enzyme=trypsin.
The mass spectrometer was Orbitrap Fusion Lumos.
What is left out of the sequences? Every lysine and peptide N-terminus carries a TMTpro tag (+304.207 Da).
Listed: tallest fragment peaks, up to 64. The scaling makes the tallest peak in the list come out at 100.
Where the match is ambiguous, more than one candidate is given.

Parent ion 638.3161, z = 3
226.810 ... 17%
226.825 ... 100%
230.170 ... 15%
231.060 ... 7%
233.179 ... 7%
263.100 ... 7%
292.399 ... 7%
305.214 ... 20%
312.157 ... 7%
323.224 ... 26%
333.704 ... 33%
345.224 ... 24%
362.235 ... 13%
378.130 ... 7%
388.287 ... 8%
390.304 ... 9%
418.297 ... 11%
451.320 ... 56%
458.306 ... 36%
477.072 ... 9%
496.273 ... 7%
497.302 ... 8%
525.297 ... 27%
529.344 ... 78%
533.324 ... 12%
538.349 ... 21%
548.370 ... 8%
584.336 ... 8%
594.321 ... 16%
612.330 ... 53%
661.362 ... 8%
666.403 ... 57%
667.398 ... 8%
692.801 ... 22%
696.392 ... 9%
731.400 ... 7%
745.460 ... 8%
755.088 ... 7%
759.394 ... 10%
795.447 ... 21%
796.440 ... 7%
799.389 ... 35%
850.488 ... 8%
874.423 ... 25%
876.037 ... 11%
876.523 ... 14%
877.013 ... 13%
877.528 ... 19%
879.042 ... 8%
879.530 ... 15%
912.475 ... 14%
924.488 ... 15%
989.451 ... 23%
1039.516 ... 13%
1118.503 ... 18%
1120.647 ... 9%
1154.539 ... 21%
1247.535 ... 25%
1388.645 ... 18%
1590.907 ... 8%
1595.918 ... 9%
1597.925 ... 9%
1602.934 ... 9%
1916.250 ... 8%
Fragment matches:
231.060 internal-DD
263.100 internal-FD
305.214 intact tag
333.704 y6 2+
345.224 y3
362.235 b1
378.130 internal-FDD
458.306 y4
497.302 a2
525.297 b2
529.344 y5
584.336 a3
594.321 b3-H2O
612.330 b3
666.403 y6
692.801 b9 2+
731.400 a4
759.394 b4
795.447 y7
874.423 b5
924.488 y8
989.451 b6
1039.516 y9
1118.503 b7
1154.539 y10
1247.535 b8
1388.645 y12
Possible identities:
1. GYSFDDEEHALGLR [secure, 99%]
Chemical formula: C78[13C]7H126N20[15N]2O28; Calculated monoisotopic mass: 1911.9287 Da; Precursor error: -1.2 ppm; Share of listed intensity explained: 52%; Stretches of unproven order: G12-R14